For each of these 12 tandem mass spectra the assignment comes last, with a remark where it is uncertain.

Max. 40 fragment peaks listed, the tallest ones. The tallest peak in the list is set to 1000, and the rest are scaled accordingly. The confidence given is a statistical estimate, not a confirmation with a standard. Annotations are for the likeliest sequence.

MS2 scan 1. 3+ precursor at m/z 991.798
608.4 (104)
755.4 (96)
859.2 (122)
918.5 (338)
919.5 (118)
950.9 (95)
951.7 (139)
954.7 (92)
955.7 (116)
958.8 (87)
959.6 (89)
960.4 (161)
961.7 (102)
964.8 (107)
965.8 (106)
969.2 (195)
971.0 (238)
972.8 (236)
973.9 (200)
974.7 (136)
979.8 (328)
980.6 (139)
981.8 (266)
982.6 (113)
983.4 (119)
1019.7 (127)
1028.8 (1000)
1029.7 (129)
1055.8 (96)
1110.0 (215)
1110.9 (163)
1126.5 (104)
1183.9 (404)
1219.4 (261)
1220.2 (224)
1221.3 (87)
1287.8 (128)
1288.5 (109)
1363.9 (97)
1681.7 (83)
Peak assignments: y9 (1126.5) | y17++ (951.7) | y19++ +PG (1028.8) | y20++ +Y (1110.0) | y21++ +F (1183.9) | y22++ +A (1219.4) | y23++ +H (1287.8) | y27+++ (972.8) | b7 (608.4) | b8 +F (755.4) | b9 +Y (918.5) | b21++ (1055.8) | b26++ (1363.9) | y18-H2O++ (971.0) | y18++ or y8 (979.8) | b9 isotope (919.5)
Peptide call: GGTLAHAFYPGPGIQGDAHFDEAETWTK, probability 90%
PTMs: none
Monoisotopic mass: 2972.3729 Da
Intensity explained: 55%
Source protein: Macrophage metalloelastase (Mmp12, P34960)

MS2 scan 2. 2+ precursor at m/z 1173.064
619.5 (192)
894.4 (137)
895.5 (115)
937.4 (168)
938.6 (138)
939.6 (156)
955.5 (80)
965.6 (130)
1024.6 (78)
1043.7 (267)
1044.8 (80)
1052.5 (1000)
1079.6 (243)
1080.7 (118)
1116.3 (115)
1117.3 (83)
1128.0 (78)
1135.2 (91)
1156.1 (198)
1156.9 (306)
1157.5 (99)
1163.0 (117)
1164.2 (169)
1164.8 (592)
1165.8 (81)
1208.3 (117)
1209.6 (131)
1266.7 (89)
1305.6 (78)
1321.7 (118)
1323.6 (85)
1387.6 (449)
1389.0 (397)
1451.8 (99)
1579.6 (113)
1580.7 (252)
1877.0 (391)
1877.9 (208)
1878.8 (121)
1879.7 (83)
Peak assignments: y5 (619.5) | y7 +FQ (894.4) | y8 +A (965.6) | y9 +N (1079.6) | y10 +E (1208.3) | y11 +I (1321.7) | y13 +EE (1579.6) | y16 +PTV (1877.0) | y18++ +PE (1052.5) | y19++ +K (1116.3) | b9 (1024.6) | b11 +IE (1266.7) | b13 +NA (1451.8) | b14-H2O (1580.7) | precursor-H2O++ (1164.2) | y9 isotope (1080.7) | y16 isotope (1877.9)
Peptide call: NKPEPTVEEIENAFQGNLC(cam)R, probability 99%
PTMs: carbamidomethylation on C19
Monoisotopic mass: 2344.1118 Da
Intensity explained: 47%
Source protein: Xanthine dehydrogenase/oxidase (Xdh, Q00519)

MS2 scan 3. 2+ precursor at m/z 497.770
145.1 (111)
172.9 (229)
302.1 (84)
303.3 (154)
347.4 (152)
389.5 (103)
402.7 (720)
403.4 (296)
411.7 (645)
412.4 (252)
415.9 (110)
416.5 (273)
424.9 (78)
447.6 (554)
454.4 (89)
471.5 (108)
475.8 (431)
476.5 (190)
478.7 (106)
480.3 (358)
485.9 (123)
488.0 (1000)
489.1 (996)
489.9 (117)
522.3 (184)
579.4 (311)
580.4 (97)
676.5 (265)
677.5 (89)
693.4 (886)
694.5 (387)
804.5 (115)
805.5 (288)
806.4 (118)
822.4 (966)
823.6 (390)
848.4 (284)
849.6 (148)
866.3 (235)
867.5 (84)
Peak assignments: y2 +RK (303.3) | y3 +L (416.5) | y4 +Y (579.4) | y5 +N (693.4) | y5++ (347.4) | y6 +E (822.4) | y6++ (411.7) | y7++ +A (447.6) | b2 +TA (172.9) | b3 +E (302.1) | b7 (848.4) | b7++ (424.9) | y5-NH3 (676.5) | y6-H2O (804.5) | y6-NH3 (805.5) | a2 (145.1) | y4 isotope (580.4) | y5-NH3 isotope (677.5) | y5 isotope (694.5) | y6-NH3 isotope (806.4) | y6 isotope (823.6) | b7 isotope (849.6)
Peptide call: TAENYLRK, probability 99%
PTMs: none
Monoisotopic mass: 993.5243 Da
Intensity explained: 55%
Source protein: Neutrophil collagenase (Mmp8, O70138)

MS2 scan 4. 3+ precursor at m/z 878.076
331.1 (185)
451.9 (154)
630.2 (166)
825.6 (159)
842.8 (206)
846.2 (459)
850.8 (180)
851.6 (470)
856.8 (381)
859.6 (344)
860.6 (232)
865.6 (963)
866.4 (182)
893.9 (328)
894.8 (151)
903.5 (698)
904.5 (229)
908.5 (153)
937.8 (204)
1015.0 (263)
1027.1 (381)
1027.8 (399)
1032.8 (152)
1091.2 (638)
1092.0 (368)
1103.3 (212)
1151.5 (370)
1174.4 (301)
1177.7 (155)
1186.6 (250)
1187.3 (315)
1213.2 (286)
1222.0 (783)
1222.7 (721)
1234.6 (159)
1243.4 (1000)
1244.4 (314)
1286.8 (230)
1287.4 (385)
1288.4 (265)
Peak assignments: y3 +ALK (331.1) | y6 +DLA (630.2) | y8 +SE (846.2) | y19++ (1027.1) | y20++ +Q (1091.2) | y22++ +DF (1222.0) | b3 +(ac)-M(ox)DF (451.9) | b8 (1103.3) | b9 +A (1174.4) | b10 +I (1287.4) | b14++ (865.6) | b15++ +G (893.9) | b16++ +S (937.8) | b20++ (1151.5) | b21++ +A (1187.3) | b22++ +L (1243.4) | y22-H2O++ (1213.2) | b22-H2O++ (1234.6) | y9 or y17++ (903.5) | b10 isotope (1288.4)
Peptide call: (ac)-M(ox)DFQSC(cam)LYAIAEELGSEDLAALK, probability 90%
PTMs: acetylation on the N-terminus, oxidation on M1 and carbamidomethylation on C6
Monoisotopic mass: 2631.2084 Da
Intensity explained: 60%
Source protein: Caspase-8 (Casp8, O89110)

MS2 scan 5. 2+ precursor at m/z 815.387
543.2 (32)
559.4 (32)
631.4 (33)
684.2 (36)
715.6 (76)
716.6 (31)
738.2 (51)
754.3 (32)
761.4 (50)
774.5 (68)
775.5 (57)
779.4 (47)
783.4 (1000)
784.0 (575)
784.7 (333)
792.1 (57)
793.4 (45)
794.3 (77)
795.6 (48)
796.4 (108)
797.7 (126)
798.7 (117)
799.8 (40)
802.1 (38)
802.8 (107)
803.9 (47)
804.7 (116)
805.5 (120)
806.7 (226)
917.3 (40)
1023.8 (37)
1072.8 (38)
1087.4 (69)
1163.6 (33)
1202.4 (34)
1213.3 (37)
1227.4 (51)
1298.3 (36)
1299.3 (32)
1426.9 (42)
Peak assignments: y9 (1087.4) | y10 +D (1202.4) | b5 (543.2) | b7 +AF (761.4) | b8 +R (917.3) | b10 +YM(ox) (1227.4) | b11 +A (1298.3) | b11 isotope (1299.3)
Peptide call: AQVEDAFRYM(ox)AQGK, probability 90%
PTMs: oxidation on M10
Monoisotopic mass: 1628.7617 Da
Intensity explained: 8%
Source protein: Fatty acid synthase (Fasn, P19096)

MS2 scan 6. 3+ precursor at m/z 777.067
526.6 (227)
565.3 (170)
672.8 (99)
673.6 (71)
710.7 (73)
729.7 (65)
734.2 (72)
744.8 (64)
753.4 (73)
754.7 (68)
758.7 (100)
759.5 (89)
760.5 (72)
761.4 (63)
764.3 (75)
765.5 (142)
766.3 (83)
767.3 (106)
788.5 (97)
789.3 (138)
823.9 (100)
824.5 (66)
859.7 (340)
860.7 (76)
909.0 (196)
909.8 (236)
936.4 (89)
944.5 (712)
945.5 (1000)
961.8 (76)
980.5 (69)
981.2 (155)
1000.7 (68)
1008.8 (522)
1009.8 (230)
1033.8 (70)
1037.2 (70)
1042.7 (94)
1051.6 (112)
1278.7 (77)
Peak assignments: y4 (565.3) | y8 (1051.6) | y13++ (859.7) | y14++ +V (909.0) | y15++ +A (944.5) | y16++ +K (1008.8) | y16+++ (672.8) | y17+++ +L (710.7) | y18+++ +A (734.2) | b11 (1278.7) | b17++ (1042.7)
Peptide call: (ac)-SALKAVFQYIDENQDRYVK, probability 99%
PTMs: acetylation on the N-terminus
Monoisotopic mass: 2328.1750 Da
Intensity explained: 39%
Source protein: Cytosolic non-specific dipeptidase (Cndp2, Q9D1A2)

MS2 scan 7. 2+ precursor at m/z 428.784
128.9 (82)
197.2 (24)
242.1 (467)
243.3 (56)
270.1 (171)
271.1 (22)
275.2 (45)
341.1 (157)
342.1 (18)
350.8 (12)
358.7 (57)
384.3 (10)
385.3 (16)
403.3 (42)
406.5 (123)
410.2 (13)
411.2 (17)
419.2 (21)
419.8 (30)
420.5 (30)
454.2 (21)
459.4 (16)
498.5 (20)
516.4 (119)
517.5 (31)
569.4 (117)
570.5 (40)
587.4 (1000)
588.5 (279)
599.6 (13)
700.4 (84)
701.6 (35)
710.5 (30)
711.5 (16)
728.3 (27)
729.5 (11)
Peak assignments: y3 +AGK (275.2) | y4 +K (403.3) | y6 +LA (587.4) | b2 +(ac)-VK (270.1) | b4 +LA (454.2) | b7 +KAG (710.5) | y6-H2O (569.4) | a2 (242.1) | precursor-H2O++ (419.8) | y6-H2O isotope (570.5) | y6 isotope (588.5) | b7 isotope (711.5)
Peptide call: (ac)-VKLAKAGK, probability 60%; (ac)-VKALKAGK, probability 35%
The peaks leave doubt about the order of one residue pair.

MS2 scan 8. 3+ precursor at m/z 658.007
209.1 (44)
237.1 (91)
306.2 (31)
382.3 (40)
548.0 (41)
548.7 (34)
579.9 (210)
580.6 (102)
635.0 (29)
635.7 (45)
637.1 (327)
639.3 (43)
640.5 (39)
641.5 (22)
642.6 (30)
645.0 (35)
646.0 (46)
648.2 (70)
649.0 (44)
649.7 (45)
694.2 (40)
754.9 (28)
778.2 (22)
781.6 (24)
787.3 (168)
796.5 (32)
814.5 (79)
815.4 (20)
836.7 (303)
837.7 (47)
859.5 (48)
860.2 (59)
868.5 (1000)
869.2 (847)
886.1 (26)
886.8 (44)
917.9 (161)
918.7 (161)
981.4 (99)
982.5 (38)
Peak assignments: y9++ (579.9) | y10++ +D (637.1) | y11++ +L (694.2) | y13++ +GE (787.3) | y14++ +Y (868.5) | y15++ +V (917.9) | b2 +HV (237.1) | b7 (814.5) | b11++ (649.0) | b3-H2O (382.3) | a2 (209.1) | b7 isotope (815.4)
Peptide call: HVYGELDLQIQRRPTM(ox), probability 90%
PTMs: oxidation on M16
Monoisotopic mass: 1970.9996 Da
Intensity explained: 48%
Source protein: Coagulation factor XIII A chain (F13a1, Q8BH61)

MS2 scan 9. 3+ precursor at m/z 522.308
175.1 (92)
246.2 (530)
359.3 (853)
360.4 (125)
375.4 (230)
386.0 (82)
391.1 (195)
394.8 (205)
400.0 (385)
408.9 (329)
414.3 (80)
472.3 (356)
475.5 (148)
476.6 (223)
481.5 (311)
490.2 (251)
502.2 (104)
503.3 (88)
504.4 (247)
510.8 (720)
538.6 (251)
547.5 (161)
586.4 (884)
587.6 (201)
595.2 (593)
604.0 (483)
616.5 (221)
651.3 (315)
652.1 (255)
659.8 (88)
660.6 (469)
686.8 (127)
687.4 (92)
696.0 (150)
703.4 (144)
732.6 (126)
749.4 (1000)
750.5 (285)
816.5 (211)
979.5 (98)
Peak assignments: y1 +R (175.1) | y2 +A (246.2) | y3 +L (359.3) | y4 +L (472.3) | y5 +N (586.4) | y6 +Y (749.4) | y6++ (375.4) | y8++ +SL (475.5) | y13++ (732.6) | b6 (616.5) | b7 +S (703.4) | b8 +L (816.5) | b8++ (408.9) | b9 +Y (979.5) | b9++ (490.2) | b10++ +N (547.5) | b11++ +L (604.0) | b12++ +L (660.6) | b13++ +A (696.0) | b9-H2O++ (481.5) | y3 isotope (360.4) | y6 isotope (750.5)
Peptide call: TKTLATSLYNLLAR, probability 99%
PTMs: none
Monoisotopic mass: 1563.8984 Da
Intensity explained: 64%

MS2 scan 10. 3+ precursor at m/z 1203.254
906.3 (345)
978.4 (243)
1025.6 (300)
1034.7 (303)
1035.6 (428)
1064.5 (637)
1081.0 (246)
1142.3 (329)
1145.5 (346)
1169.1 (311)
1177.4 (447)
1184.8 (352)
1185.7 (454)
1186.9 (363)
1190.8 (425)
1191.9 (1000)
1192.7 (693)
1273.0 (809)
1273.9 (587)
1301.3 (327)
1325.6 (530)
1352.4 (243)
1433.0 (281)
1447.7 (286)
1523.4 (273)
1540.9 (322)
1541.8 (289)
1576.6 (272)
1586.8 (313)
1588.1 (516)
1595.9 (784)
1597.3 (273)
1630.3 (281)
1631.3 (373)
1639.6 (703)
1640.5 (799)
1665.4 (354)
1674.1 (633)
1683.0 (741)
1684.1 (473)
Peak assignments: y8 (906.3) | y10 +GT (1064.5) | y12 +NF (1325.6) | y14 +SQ (1540.9) | y20++ (1081.0) | y21++ +Q (1145.5) | b12 (1447.7) | b17++ (978.4) | b18++ +I (1034.7) | b20++ +SQ (1142.3) | b22++ +NF (1273.0) | b23++ +G (1301.3) | b28++ (1595.9) | b29++ +S (1639.6) | b30++ +S (1683.0) | b29-H2O++ (1630.3) | y14 isotope (1541.8)
Peptide call: DAFQQIKDLFLQGAYDTISQNFGTC(cam)QSLSSPK, probability 90%
PTMs: carbamidomethylation on C25
Monoisotopic mass: 3606.7301 Da
Intensity explained: 43%
Source protein: Dipeptidyl peptidase 2 (Dpp7, Q9ET22)

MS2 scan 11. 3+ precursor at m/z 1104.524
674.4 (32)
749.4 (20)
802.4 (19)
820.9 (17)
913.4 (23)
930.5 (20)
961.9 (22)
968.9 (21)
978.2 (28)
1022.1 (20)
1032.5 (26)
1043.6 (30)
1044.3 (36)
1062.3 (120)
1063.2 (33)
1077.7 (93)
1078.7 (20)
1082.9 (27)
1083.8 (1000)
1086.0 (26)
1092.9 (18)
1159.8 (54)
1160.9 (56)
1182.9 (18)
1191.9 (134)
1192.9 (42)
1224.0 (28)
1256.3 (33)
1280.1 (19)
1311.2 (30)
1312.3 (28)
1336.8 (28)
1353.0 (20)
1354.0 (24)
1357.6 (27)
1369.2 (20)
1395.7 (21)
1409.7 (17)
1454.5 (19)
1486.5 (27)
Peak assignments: y17++ (978.2) | y21++ (1191.9) | b6 (674.4) | b7 +Q (802.4) | b8 +K (930.5) | b12 (1357.6) | b13 +E (1486.5) | b24++ (1353.0) | y17-H2O++ (968.9)
Peptide call: ALFQDVQKPSQDEWGKTQEAM(ox)EAALAM(ox)EK, probability 90%
PTMs: oxidation on M21 and oxidation on M27
Monoisotopic mass: 3310.5486 Da
Intensity explained: 14%

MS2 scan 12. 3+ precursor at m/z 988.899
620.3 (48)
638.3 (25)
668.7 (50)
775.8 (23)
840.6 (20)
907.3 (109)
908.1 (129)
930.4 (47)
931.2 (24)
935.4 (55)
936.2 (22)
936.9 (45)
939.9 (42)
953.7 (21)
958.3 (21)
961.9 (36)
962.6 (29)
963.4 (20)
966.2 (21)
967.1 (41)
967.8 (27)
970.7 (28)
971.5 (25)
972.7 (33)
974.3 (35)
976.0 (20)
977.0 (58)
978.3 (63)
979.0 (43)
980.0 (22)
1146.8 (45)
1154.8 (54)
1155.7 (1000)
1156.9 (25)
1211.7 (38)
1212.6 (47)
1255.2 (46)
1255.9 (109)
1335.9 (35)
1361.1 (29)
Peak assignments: y7 (840.6) | y12 (1335.9) | y17++ (958.3) | y22++ (1211.7) | y23++ +S (1255.2) | b7-H2O (638.3) | y25+++ or b18++ (907.3)
Peptide call: ASSPISLPPVTHLDLTPSPDVPLTILKR, probability 90%
PTMs: none
Monoisotopic mass: 2963.6696 Da
Intensity explained: 11%
Source protein: Legumain (Lgmn, O89017)

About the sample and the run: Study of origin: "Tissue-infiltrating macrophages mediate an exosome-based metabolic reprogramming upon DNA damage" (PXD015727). The sample originates from Mus musculus. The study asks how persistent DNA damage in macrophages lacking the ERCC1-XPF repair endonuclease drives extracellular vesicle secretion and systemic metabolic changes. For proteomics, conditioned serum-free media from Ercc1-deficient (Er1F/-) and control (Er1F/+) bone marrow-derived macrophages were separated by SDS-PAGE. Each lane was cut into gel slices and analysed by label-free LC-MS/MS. enzyme=trypsin. Data acquired on LTQ Orbitrap. Fragment tolerance: 0.5 m/z.